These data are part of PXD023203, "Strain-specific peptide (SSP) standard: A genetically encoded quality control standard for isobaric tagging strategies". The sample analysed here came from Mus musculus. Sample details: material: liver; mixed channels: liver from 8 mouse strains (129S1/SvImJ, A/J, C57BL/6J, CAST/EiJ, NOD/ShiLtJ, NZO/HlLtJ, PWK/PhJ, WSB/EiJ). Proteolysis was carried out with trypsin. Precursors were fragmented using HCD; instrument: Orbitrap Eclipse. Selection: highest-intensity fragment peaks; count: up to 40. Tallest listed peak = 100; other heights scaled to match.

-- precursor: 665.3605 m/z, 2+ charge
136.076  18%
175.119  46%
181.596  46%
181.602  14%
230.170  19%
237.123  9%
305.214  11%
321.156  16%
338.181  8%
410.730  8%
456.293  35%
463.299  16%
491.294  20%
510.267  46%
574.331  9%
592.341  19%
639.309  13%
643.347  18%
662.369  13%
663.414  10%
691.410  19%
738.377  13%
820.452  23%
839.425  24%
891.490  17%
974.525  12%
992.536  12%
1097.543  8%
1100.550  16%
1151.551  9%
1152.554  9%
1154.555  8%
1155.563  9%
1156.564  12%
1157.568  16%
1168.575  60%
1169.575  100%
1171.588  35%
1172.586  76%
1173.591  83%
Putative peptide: (tmtpro)-WTVEATYR
Est. probability: 0.99
Modified residues: a TMTpro tag on the N-terminus
Chemical formula: C55[13C]7H93N13[15N]2O17
Calculated mass: 1328.7049 Da
Explained intensity: 37%
Protein: Coagulation factor XII (F12, Q80YC5)
Position in protein: 241-248
Protein's organism: Mus musculus
Annotated peaks:
* 136.076 = imm. Y
* 175.119 = y1
* 305.214 = tag ion
* 321.156 = y2-NH3
* 338.181 = y2
* 463.299 = a1
* 491.294 = b1
* 510.267 = y4
* 574.331 = b2-H2O
* 592.341 = b2
* 639.309 = y5
* 663.414 = a3
* 691.410 = b3
* 738.377 = y6
* 820.452 = b4
* 839.425 = y7
* 891.490 = b5
* 974.525 = b6-H2O
* 992.536 = b6